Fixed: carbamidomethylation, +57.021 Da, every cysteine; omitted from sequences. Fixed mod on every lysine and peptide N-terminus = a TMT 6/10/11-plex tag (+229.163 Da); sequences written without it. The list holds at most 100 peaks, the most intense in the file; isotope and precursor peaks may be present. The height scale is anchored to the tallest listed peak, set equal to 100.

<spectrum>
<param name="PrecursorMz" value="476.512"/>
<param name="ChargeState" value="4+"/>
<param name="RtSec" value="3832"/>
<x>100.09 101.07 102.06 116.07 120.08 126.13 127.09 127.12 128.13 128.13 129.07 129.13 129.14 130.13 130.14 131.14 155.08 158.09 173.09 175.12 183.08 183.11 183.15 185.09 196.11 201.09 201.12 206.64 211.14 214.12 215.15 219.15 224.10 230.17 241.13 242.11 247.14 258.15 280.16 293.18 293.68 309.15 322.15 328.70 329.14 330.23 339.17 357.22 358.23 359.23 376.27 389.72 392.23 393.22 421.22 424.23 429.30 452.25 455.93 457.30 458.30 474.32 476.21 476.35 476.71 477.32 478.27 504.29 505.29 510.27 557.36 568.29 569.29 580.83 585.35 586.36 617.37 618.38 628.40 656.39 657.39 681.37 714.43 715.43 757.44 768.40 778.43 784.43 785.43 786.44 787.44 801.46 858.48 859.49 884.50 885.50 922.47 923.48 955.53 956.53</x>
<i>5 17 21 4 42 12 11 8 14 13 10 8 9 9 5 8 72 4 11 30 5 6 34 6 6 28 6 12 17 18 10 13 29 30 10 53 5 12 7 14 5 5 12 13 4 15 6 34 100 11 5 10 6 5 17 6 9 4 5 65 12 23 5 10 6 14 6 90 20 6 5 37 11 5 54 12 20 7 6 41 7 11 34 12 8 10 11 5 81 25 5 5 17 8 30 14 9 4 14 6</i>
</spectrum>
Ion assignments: 358.23 b1, 504.29 y4-CH4SO, 785.43 b5, 155.08 internal PG, 457.30 b2, 585.35 b3, 242.11 internal PGS, 120.08 immonium F, 656.39 b4, 568.29 y4, 357.22 y3-CH4SO, 183.15 internal PI-CO, 714.43 y6-CH4SO, 175.12 y1, 230.17 intact tag, 884.50 b6, 224.10 internal PGS-H2O, 201.09 internal AE, 786.44 b5 isotope, 102.06 immonium E, 617.37 y5-CH4SO, 505.29 y4-CH4SO isotope, 421.22 y3, 858.48 y8-CH4SO, 101.07 immonium Q, 211.14 internal PI, 330.23 a1, 885.50 b6 isotope, 128.13 tag reporter, 955.53 y9-CH4SO, 128.13 tag reporter, 219.15 internal FV-CO, 586.36 b3 isotope, 322.15 y2, 258.15 y2-CH4SO, 458.30 b2 isotope, 715.43 y6-CH4SO isotope, 126.13 tag reporter, 359.23 b1 isotope, 569.29 y4 isotope, 127.09 internal PG-CO, 173.09 internal AE-CO, 681.37 y5, 778.43 y6, 389.72 y6++, 768.40 b5-NH3, 130.13 tag reporter, 129.14 tag reporter, 922.47 y8, 429.30 a2, 757.44 a5, 859.49 y8-CH4SO isotope, 129.13 tag reporter, 127.12 tag reporter, 131.14 tag reporter, 618.38 y5-CH4SO isotope, 657.39 b4 isotope, 339.17 internal PGSP, 185.09 internal SP, 510.27 y9++, 424.23 y7-H2O++, 956.53 y9-CH4SO isotope, 478.27 y9-CH4SO++, 628.40 a4, 801.46 y7-CH4SO, 130.14 tag reporter, 787.44 b5 2nd isotope, 557.36 a3, 183.08 internal AE-H2O, 247.14 internal FV, 158.09 y1-NH3, 452.25 internal PGSPI, 923.48 y8 isotope, 329.14 internal QAE
Proposed peptide: QVQAEVPGSPIFVM[Oxidation]R
Reliability: 99%
Molecular formula: C82[13C]4H140N21[15N]O24S
Monoisotopic mass: 1902.0236 Da
Share of listed intensity explained: 87%
Cleavages seen: 13 of 14
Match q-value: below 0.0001
Organism: Mus musculus
Order not shown by the fragments: G8-S9

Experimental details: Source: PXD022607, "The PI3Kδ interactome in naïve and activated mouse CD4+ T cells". Sample origin: Mus musculus. Experimental condition: material: CD4+ T cell blasts; extract: streptavidin affinity purification; mixed: p110δ-AviTag vs control pull-down, unstimulated vs TCR-stimulated. The sample was digested using trypsin. Acquisition: HCD on Q Exactive Plus.